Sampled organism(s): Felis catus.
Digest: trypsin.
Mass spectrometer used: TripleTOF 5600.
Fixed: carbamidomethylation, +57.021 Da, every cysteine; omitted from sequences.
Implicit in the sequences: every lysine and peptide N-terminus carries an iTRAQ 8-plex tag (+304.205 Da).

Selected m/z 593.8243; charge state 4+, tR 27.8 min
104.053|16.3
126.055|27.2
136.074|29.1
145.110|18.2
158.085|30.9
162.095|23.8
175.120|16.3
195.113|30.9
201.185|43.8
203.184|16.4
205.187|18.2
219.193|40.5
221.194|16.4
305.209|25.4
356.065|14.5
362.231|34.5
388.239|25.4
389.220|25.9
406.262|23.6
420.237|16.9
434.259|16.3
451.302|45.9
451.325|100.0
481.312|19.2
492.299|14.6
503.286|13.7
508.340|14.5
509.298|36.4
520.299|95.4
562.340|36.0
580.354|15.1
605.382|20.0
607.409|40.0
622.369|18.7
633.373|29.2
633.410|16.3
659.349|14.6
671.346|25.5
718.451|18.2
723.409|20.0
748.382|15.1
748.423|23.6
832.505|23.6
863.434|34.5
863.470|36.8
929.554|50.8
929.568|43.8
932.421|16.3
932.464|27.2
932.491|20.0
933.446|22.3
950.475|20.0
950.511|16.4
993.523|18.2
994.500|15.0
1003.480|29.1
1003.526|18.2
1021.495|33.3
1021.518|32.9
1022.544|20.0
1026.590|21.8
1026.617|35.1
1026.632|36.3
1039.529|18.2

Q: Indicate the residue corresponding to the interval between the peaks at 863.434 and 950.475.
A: Gap: 87.041 | Match: serine (S) | Residue mass: 87.032

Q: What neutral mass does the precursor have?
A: It is 2371.268 Da, since (m/z − 1.00728) × 4 gives that value.

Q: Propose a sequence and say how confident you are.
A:
- TNLDDSAMPPPPPQGVK (confidence 0.99)

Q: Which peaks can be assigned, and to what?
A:
imm M: 104.05
internal PPPP: 389.22
b_1: 406.26
y_1: 451.33
a_2: 492.30
b_2-NH3: 503.29
b_2: 520.30
y_8++: 562.34
a_3: 605.38
y_3: 607.41
y_4-NH3: 718.45
b_4: 748.42
y_5: 832.51
b_5: 863.43
y_6: 929.57
b_6-H2O: 932.46
b_6-NH3: 933.45
b_6: 950.48
a_7: 993.52
b_7-H2O: 1003.48
b_7: 1021.52
y_7: 1026.63

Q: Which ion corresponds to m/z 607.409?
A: m/z 607.409, ion y_3, the last 3 residues (GVK), charge 1+.